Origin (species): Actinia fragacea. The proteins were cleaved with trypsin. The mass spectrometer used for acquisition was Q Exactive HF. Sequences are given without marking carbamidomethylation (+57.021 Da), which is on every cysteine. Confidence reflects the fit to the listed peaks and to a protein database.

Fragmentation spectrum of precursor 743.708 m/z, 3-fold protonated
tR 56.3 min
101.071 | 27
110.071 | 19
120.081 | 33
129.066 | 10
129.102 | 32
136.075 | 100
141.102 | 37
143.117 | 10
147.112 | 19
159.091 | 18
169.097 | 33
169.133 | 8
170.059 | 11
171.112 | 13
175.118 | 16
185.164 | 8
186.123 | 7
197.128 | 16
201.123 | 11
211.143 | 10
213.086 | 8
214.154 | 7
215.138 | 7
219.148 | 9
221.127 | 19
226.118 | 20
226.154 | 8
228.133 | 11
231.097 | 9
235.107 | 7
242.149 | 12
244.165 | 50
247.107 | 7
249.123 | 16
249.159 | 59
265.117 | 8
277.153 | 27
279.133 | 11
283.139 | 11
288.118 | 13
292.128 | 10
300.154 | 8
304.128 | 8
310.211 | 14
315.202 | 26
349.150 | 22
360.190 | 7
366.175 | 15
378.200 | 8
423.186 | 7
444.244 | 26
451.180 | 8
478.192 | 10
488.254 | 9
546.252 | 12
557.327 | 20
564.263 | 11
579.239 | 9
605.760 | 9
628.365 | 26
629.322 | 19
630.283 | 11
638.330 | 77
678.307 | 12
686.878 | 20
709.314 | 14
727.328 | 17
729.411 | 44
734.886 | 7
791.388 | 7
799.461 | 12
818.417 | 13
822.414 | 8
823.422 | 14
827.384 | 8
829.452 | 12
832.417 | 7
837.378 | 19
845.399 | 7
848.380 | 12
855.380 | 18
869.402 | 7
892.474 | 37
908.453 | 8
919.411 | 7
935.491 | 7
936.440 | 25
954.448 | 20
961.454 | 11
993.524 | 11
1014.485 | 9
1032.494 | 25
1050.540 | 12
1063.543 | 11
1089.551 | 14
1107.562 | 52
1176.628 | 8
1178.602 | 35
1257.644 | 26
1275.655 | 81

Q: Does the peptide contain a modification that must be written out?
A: No.

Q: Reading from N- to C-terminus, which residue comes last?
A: K, that is, lysine.

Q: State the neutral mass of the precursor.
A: Neutral mass: 2228.102 Da; formula: (m/z − 1.00728) × 3.

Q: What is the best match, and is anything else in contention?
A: LYTEGYQVPAGGTYTAIEAPK
Confidence: high

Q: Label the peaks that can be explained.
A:
136.075 imm. Y
1275.655 y(13)
638.330 y(13)^2+
249.159 a(2)
1107.562 y(11)
244.165 y(2)
729.411 y(7)
141.102 PA-CO internal
892.474 y(8)
1178.602 y(12)
169.097 PA internal
129.102 y(1)-H2O
101.071 imm. Q
277.153 b(2)
628.365 y(6)
315.202 y(3)
444.244 y(4)
1257.644 y(13)-H2O
936.440 b(8)-H2O
349.150 GYQ internal
954.448 b(8)
557.327 y(5)
226.118 PAG internal
629.322 y(13)-H2O^2+
837.378 b(7)-H2O
147.112 y(1)
855.380 b(7)
727.328 b(6)
197.128 VP internal
1089.551 y(11)-H2O
709.314 b(6)-H2O
288.118 TEG internal
546.252 b(5)-H2O
1050.540 y(10)
564.263 b(5)
228.133 QV internal
283.139 PAGG internal
993.524 y(9)
292.128 YQ internal
129.066 AG internal
478.192 EGYQ internal
488.254 y(9)-H2O^2+
231.097 TE internal
827.384 a(7)
226.154 y(2)-H2O
378.200 b(3)
213.086 TE-H2O internal
169.133 VP-CO internal
451.180 YTEG internal
265.117 YT internal
423.186 GTYT internal
360.190 b(3)-H2O
247.107 YT-H2O internal